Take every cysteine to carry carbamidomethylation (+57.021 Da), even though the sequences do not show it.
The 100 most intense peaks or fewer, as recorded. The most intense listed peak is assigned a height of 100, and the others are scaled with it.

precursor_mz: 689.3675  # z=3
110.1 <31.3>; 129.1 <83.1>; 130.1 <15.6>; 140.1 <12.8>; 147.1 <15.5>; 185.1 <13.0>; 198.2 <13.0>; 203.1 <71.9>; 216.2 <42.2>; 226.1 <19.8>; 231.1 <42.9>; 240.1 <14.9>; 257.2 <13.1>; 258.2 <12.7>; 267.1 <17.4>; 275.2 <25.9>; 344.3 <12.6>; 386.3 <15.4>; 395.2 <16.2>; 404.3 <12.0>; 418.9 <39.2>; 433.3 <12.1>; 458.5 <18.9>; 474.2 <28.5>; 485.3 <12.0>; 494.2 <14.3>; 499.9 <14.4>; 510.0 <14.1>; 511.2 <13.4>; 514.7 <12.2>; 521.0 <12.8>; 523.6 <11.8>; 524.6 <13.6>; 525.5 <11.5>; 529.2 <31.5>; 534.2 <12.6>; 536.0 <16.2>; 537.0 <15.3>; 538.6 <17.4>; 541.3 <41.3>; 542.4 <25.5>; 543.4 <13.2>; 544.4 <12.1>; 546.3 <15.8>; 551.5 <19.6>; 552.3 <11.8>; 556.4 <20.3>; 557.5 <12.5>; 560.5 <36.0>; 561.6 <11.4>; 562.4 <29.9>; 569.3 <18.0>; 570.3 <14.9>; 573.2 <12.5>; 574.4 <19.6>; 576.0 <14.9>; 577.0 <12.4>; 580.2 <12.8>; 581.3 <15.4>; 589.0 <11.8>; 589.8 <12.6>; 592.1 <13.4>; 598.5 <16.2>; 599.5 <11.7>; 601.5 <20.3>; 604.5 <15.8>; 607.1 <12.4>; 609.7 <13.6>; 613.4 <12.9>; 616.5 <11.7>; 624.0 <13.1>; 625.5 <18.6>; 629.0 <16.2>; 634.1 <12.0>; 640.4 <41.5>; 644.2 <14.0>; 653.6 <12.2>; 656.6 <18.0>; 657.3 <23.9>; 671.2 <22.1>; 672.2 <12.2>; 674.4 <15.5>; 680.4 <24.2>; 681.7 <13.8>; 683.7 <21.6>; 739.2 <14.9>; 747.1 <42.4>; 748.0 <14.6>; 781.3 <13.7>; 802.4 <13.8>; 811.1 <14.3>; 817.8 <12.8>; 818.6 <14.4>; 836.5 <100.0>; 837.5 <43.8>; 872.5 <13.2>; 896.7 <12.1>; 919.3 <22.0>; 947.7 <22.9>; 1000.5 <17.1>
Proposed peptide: TESKKPQSSEQPVVHEKK 0.99
Modified residues: none
Formula: C88H148N26O31
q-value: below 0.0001
Protein: Calpastatin (Cast, P51125)
Observed mass: 2065.081 Da
Labelled peaks: imm(H) = 110.1, y1-18 = 129.1, y1 = 147.1, a2 = 203.1, b2 = 231.1, y2-18 = 257.2, y2 = 275.2, y3-18 = 386.3, y3 = 404.3, y7^2 = 418.9, y4 = 541.3, y5 = 640.4, y13^2 = 747.1, y14^2 = 811.1, y7 = 836.5, y7 M+1 = 837.5, b16^2 = 896.7

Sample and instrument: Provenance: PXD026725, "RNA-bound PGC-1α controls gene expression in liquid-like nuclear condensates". Derived from Mus musculus. The digestion used trypsin. The fragment scans are low resolution (about ±0.5 m/z).